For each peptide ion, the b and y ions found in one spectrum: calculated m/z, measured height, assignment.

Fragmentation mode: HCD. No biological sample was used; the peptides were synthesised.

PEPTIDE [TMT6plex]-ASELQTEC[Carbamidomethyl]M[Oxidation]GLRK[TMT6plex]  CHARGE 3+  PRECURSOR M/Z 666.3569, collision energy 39
266.692,3.5 "y2²⁺"
301.207,48.8 "b1"
323.234,3.5 "y3²⁺"
351.745,32.6 "y4²⁺"
376.276,68.6 "y1"
388.239,22.1 "b2"
505.278,11.6 "y6²⁺"
517.282,100.0 "b3"
630.366,87.2 "b4"
740.894,5.8 "y10²⁺"
758.425,54.6 "b5"
811.397,5.8 "b12²⁺"
859.472,16.3 "b6"
988.515,27.9 "b7"
1621.788,7.0 "b12"

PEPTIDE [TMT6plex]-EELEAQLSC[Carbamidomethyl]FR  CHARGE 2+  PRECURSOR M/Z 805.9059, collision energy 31
175.119,67.0 "y1"
322.187,9.0 "y2"
359.213,64.0 "b1"
482.218,6.0 "y3"
488.255,76.0 "b2"
569.250,8.0 "y4"
601.339,48.0 "b3"
682.334,21.0 "y5"
730.382,100.0 "b4"
801.419,41.0 "b5"
810.393,20.0 "y6"
881.430,84.0 "y7"
929.478,81.0 "b6"
1010.472,39.0 "y8"
1042.562,55.0 "b7"
1123.556,64.0 "y9"
1129.594,33.0 "b8"
1252.599,49.0 "y10"
1289.625,9.0 "b9"
1436.693,19.0 "b10"

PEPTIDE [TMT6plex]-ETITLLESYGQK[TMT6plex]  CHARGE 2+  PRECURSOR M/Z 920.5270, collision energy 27
359.213,88.0 "b1"
376.276,81.0 "y1"
460.260,64.0 "b2"
504.334,25.0 "y2"
561.356,88.0 "y3"
573.345,91.0 "b3"
674.392,62.0 "b4"
724.419,38.0 "y4"
787.476,86.0 "b5"
811.451,100.0 "y5"
900.560,76.0 "b6"
940.494,85.0 "y6"
1029.603,59.0 "b7"
1053.578,64.0 "y7"
1116.635,19.0 "b8"
1166.662,25.0 "y8"
1267.710,44.0 "y9"
1279.698,6.0 "b9"
1336.720,8.0 "b10"
1481.841,16.0 "y11"

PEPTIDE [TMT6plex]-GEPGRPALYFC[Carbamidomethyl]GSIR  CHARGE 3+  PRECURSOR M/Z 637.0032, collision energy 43
175.119,75.0 "y1"
287.192,17.0 "b1"
288.203,9.0 "y2"
363.708,20.0 "b5²⁺"
375.235,4.0 "y3"
412.235,2.0 "b6²⁺"
416.234,100.0 "b2"
432.257,16.0 "y4"
447.753,7.0 "b7²⁺"
504.295,18.0 "b8²⁺"
513.287,6.0 "b3"
570.308,18.0 "b4"
585.827,25.0 "b9²⁺"
592.287,20.0 "y5"
659.361,13.0 "b10²⁺"
670.351,1.0 "y11²⁺"
698.861,1.0 "y12²⁺"
739.356,31.0 "y6"
747.388,23.0 "y13²⁺"
767.887,9.0 "b12²⁺"
811.403,7.0 "b13²⁺"
811.909,4.0 "y14²⁺"
867.945,3.0 "b14²⁺"
902.419,26.0 "y7"
1015.503,15.0 "y8"
1086.540,7.0 "y9"
1170.647,2.0 "b9"
1183.593,38.0 "y10"
1477.746,1.0 "b11"